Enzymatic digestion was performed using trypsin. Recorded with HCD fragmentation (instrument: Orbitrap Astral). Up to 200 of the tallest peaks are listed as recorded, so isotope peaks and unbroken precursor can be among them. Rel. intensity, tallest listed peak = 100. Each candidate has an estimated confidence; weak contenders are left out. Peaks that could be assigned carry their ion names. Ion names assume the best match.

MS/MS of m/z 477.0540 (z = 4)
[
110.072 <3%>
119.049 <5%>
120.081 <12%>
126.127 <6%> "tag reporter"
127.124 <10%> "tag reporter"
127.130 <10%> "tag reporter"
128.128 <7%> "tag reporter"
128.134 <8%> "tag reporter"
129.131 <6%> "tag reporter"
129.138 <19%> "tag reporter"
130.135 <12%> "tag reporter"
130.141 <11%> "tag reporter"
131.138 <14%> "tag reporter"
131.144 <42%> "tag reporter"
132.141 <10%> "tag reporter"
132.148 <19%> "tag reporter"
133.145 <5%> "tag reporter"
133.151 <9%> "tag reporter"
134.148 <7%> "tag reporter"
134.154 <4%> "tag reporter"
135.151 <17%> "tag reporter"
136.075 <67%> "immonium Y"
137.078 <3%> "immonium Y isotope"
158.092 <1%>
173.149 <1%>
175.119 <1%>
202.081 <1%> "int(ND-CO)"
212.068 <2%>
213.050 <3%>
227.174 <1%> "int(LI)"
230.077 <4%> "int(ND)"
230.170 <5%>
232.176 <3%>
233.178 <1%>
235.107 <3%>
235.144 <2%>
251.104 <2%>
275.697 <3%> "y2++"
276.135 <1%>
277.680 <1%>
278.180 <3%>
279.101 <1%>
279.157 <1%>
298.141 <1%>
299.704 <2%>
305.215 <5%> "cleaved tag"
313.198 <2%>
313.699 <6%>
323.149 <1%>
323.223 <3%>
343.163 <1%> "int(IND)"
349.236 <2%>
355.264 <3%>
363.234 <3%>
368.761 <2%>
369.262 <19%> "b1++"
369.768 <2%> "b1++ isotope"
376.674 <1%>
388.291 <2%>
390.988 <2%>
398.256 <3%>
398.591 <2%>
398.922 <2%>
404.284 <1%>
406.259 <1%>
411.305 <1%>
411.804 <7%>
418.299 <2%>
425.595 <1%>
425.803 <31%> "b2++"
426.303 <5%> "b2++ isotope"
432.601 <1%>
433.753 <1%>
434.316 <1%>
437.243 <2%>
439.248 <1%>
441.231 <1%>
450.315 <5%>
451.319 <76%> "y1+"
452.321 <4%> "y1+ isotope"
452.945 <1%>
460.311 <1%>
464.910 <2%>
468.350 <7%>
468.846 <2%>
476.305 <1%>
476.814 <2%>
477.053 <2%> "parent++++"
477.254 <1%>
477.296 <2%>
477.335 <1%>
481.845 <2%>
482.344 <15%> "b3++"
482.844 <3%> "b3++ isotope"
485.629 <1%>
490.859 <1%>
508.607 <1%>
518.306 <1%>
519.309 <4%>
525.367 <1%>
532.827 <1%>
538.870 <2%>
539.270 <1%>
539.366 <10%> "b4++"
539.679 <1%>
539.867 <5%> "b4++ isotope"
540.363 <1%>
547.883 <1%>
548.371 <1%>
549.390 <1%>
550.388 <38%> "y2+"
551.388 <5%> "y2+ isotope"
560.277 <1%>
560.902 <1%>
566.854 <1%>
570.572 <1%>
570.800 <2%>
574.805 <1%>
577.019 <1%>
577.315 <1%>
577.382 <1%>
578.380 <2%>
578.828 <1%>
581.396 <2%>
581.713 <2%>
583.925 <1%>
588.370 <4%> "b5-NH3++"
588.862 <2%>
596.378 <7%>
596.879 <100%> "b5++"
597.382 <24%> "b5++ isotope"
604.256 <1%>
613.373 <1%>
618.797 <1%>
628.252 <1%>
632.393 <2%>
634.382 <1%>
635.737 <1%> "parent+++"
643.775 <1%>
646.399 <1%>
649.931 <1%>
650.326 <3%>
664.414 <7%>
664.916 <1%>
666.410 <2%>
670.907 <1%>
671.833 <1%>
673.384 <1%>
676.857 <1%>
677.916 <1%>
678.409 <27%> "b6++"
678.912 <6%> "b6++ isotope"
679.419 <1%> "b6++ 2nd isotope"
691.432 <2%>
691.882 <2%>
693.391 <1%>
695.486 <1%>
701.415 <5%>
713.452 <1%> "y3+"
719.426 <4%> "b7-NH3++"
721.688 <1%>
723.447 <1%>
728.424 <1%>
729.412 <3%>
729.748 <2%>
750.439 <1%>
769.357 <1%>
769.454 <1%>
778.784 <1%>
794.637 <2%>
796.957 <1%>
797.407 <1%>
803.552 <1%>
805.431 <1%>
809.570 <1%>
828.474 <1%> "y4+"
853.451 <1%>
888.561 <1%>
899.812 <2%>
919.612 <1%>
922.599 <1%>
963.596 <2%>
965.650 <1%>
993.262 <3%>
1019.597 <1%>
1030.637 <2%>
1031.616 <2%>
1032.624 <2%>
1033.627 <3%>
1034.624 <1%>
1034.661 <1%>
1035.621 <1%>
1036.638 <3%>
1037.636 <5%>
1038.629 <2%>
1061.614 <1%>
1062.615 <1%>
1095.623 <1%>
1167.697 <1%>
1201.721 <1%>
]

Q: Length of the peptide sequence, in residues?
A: The peptide is 8 residues long.

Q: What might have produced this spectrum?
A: [TMTpro]-K[TMTpro]LINDYVK[TMTpro]
Match confidence: very high, 99%
Other contenders: none close

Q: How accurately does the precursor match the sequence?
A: That is an error of -2.5 ppm, since the calculated m/z is 477.0552.

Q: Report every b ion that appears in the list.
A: b1, b2, b3, b4, b5 and b6.